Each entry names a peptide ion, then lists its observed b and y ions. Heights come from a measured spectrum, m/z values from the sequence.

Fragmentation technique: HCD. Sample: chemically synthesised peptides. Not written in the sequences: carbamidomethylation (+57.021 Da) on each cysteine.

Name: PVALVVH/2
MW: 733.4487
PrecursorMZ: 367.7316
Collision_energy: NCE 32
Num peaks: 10
156.077 100 y1
197.128 15 b2
255.145 38 y2
268.166 17 b3
354.214 8 y3
381.250 10 b4
467.298 3 y4
480.318 2 b5
538.335 9 y5
637.403 4 y6

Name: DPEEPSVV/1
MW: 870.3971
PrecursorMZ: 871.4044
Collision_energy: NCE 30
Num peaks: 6
213.087 18 b2
217.155 13 y2
342.130 51 b3
401.239 100 y4
471.172 54 b4
754.325 12 b7

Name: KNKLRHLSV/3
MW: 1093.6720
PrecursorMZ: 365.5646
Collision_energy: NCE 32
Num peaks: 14
118.086 100 y1
205.118 92 y2
243.145 19 b2
306.185 4 y5^2+
371.240 4 b3
389.246 45 b6^2+
426.774 8 y7^2+
445.788 27 b7^2+
483.796 16 y8^2+
489.304 18 b8^2+
611.362 15 y5
640.425 14 b5
724.446 29 y6
777.484 11 b6